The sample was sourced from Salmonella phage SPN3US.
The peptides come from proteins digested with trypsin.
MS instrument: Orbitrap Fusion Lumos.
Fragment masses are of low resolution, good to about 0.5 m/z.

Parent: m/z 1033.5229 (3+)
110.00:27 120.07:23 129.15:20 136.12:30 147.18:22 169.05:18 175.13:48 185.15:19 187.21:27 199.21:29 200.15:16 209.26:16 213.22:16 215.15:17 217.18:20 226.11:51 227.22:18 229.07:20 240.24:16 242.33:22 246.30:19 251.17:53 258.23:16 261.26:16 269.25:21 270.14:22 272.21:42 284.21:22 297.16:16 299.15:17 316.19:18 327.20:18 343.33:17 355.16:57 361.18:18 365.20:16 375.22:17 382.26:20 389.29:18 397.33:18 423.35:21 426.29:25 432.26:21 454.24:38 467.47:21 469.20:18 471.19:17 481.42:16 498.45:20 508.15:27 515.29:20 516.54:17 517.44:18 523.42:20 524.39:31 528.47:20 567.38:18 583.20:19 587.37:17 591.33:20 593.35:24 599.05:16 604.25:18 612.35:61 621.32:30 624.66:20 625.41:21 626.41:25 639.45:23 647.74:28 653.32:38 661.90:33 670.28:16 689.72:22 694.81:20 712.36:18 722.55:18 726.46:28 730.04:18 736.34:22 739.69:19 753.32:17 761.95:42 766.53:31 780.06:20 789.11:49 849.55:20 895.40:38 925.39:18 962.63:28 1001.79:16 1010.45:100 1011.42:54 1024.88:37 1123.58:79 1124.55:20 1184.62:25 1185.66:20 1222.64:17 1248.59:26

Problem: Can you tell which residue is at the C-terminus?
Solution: Arginine [R].

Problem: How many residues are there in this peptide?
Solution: Residue count: 26.

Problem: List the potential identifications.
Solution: LHKAHYVLM[Oxidation]NVEAPQEVIDELETTFR (high, 99%)

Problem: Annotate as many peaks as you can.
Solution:
1010.45	y8+
1123.58	y9+
1011.42	y8+ iso1
251.17	b2+
226.11	b4++
789.11	y13++
175.13	y1+
761.95	b13++
653.32	y5+
895.40	y7+
661.90	b11++
524.39	y4+
766.53	y6+
136.12	immonium Y
726.46	b12++
962.63	b8+
110.00	immonium H
120.07	immonium F
432.26	b4-H2O+
423.35	y3+
849.55	b7+
1124.55	y9+ iso1
327.20	y5++
1222.64	y10+
587.37	b5+

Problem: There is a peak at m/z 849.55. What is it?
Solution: The signal at m/z 849.55 corresponds to b7+, namely the first 7 residues (LHKAHYV), charge 1+.

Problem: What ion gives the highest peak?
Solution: Peak at m/z 1010.45, assigned y8+: the last 8 residues (DELETTFR), charge 1+.

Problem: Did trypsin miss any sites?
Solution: 1, on the C-terminal side of K3.